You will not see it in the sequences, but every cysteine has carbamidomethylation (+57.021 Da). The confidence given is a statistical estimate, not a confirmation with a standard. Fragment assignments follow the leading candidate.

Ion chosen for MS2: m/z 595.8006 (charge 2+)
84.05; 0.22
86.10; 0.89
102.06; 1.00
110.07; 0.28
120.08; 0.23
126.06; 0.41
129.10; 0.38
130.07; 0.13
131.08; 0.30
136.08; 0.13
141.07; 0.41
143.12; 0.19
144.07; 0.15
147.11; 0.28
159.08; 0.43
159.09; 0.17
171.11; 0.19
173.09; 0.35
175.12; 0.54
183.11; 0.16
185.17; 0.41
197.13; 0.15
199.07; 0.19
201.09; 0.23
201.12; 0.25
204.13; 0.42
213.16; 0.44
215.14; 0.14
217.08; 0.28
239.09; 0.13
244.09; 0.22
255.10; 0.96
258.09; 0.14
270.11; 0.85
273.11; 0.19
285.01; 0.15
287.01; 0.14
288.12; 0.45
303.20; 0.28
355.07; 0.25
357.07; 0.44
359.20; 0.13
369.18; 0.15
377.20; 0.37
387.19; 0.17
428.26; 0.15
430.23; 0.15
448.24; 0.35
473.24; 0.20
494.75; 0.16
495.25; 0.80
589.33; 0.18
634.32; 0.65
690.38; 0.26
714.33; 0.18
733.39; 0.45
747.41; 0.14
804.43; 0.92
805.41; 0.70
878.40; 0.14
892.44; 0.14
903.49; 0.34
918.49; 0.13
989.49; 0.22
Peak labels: [(147.11, "y1"), (204.13, "y2"), (303.20, "y3"), (589.33, "y6"), (690.38, "y7"), (805.41, "y8"), (918.49, "y9"), (144.07, "b1"), (273.11, "b2"), (129.10, "y1-H2O"), (255.10, "b2-H2O"), (84.05, "E-H2O immonium"), (86.10, "L/I immonium"), (102.06, "E immonium")]
Sequence: [Acetyl]-TELDTSAQVGK, probability 98%
Calculated mass: 1189.5826 Da
Explained intensity: 29%
Bonds covered: 8 of 10
Protein match: Dioxygenase hydroxylase component alpha subunit (FRAAL3402, Q0RKB2)
Position in protein: 2-12
Order not shown by the fragments: S6-Q8
Probably co-isolated: ASEVAVWATEK, charge 2, m/z 595.81; its peaks: b2 159.08, b3 288.12, y3 377.20, b4 387.19, y4 448.24, y5 634.32, y6 733.39, y7 804.43, y8 903.49

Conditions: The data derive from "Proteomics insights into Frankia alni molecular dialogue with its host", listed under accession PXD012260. Organism(s): Frankia alni ACN14a. Digestion of the proteins employed trypsin. Which instrument? Q Exactive.